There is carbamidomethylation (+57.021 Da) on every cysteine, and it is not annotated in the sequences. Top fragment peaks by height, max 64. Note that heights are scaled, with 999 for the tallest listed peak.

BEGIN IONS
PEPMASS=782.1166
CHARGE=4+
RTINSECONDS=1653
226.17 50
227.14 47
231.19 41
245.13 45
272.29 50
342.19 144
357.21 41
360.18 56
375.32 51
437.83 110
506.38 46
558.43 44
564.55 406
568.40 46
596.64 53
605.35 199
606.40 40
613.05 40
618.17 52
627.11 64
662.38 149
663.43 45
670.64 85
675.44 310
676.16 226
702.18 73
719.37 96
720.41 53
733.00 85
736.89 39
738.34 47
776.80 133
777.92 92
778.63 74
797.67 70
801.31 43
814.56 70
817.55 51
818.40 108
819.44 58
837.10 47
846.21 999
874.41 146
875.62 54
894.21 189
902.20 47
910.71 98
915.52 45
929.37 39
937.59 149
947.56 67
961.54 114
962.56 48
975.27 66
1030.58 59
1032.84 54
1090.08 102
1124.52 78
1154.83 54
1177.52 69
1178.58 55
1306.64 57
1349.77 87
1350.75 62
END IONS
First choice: KFVMVNVEDDEEPEDPKYSPDGGYIPR (0.99)
Modified residues: none | Calculated mass: 3124.4335 Da | Mass error: +1.2 ppm | Matched intensity: 63% | Taxon: Caenorhabditis elegans | Precursor neutral mass: 3124.437 Da
Labelled peaks: 846.21 y15++ | 564.55 y15+++ | 675.44 y12++ | 605.35 y5 or b5 | 937.59 b16++ | 662.38 y6 | 874.41 y8 | 961.54 y9 | 437.83 y8++ | 818.40 b7 | 1090.08 y19++ | 910.71 y16++ | 719.37 b6 | 1349.77 y12 | 733.00 y13++ | 1124.52 y10 | 1177.52 b10 | 947.56 b8 | 1350.75 y12 iso1 | 819.44 b7 iso1 | 1306.64 b11 | 360.18 b6++ | 1178.58 b10 iso1 | 720.41 b6 iso1 | 375.32 b3 | 272.29 y2 | 962.56 y9 iso1 | 506.38 b4 | 663.43 y6 iso1 | 357.21 b3-H2O

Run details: organism=Caenorhabditis elegans. The digest was prepared with trypsin. Mass spectrometer Orbitrap Fusion Lumos, fragmentation HCD. The fragment scans are low resolution (about ±0.5 m/z).